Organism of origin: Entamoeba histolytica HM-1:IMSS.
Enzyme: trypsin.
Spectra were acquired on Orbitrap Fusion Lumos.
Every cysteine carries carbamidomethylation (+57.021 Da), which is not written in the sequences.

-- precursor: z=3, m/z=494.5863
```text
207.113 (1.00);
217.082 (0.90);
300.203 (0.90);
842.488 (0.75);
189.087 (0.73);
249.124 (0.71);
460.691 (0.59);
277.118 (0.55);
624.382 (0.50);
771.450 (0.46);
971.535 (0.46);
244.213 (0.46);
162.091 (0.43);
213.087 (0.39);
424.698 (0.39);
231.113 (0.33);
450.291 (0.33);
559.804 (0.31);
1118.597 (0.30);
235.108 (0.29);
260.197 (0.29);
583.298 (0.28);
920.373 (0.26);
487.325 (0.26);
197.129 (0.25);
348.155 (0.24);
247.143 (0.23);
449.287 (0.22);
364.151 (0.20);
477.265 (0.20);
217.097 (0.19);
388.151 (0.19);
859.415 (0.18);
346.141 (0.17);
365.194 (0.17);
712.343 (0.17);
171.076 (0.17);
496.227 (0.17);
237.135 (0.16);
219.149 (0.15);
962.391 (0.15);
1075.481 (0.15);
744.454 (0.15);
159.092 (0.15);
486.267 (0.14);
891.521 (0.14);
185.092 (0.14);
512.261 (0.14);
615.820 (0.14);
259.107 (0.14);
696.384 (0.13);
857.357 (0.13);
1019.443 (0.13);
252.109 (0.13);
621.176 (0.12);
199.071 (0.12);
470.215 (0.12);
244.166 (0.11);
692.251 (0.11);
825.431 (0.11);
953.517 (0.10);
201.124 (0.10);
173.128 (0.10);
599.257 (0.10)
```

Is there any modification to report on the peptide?
No.

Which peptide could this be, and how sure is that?
1. FSEFEAFHNLIK (very high, 99%)

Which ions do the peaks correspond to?
207.113: a2, 217.097: b2-H2O, 235.108: b2, 244.166: y4 2+, 260.197: y2, 346.141: b3-H2O, 348.155: int FEA, 364.151: b3, 365.194: int HNL, 470.215: int AFHN, 477.265: y8-H2O 2+, 486.267: y8 2+, 487.325: y4, 512.261: int FHNL, 559.804: y9 2+, 624.382: y5, 771.450: y6, 842.488: y7, 953.517: y8-H2O, 971.535: y8, 1118.597: y9